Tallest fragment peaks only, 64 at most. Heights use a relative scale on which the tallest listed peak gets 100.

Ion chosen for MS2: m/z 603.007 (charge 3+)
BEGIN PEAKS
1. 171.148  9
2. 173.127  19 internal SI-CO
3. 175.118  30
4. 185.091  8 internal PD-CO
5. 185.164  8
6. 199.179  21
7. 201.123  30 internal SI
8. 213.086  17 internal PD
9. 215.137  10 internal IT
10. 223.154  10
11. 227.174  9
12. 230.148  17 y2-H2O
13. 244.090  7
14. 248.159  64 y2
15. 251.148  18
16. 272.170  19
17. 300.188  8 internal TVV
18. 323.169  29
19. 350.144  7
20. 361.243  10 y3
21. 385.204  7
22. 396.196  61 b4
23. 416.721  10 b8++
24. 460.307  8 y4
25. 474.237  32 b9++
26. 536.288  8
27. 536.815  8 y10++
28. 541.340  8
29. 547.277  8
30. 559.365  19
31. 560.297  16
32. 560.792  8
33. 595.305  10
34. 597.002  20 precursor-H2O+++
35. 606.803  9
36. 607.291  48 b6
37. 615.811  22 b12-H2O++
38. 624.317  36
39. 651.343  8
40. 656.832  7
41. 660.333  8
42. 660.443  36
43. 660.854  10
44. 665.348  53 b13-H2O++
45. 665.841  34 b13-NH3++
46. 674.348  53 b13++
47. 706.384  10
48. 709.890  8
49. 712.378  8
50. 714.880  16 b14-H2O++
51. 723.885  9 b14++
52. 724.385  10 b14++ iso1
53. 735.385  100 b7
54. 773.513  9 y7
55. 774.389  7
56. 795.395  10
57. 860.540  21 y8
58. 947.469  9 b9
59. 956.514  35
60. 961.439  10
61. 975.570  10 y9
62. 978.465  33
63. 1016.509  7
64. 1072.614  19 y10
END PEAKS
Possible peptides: {"(pyro)-QAGRPNKPDSITVVITK": "very strong, 99%"}
Modified residues: cyclisation to pyroglutamate on the N-terminus
Elemental formula: C79H135N23O25
Bonds covered: 9 of 16

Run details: Taxon: Homo sapiens. Recorded for this sample: material: monocyte culture supernatant (secretome); method: SDS-PAGE in-gel digest, nanoLC-MS/MS Q Exactive HCD, label-free. Proteins were digested with trypsin. Frag. method: HCD.